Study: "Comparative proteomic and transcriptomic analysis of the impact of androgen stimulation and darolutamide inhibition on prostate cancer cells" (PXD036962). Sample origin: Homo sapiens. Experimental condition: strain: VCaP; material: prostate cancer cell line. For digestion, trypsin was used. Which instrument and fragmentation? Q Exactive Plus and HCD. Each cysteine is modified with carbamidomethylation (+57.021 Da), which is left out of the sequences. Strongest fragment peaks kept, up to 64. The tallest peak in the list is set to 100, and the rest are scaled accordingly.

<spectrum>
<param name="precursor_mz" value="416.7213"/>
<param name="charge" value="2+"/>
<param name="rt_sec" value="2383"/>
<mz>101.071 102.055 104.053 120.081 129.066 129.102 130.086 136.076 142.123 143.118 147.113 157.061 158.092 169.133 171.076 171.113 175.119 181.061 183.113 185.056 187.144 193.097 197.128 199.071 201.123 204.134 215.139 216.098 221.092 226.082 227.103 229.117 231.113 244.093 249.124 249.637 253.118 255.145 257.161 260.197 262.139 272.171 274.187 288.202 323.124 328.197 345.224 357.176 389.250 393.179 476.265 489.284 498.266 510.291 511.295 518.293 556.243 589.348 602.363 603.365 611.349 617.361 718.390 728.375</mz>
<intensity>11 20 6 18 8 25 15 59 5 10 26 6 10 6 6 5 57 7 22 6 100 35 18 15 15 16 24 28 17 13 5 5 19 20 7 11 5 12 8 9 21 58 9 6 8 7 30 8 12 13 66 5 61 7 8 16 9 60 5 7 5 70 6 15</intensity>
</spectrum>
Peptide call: NELMAVR
Estimated probability: 99%
Modified residues: none; Share of listed intensity explained: 28%; Backbone bonds with an ion: 6 of 6; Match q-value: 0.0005; Protein: GRIP and coiled-coil domain-containing protein 2 (GCC2, Q8IWJ2); Position in protein: 136-142; Species: Homo sapiens; Measured neutral mass: 831.428 Da; Order taken from the database: none
Ion assignments: 102.055: imm. E; 104.053: imm. M; 158.092: y1-NH3; 175.119: y1; 216.098: a2; 226.082: b2-H2O; 244.093: b2; 257.161: y2-NH3; 274.187: y2; 328.197: y3-NH3; 345.224: y3; 357.176: b3; 476.265: y4; 589.348: y5; 718.390: y6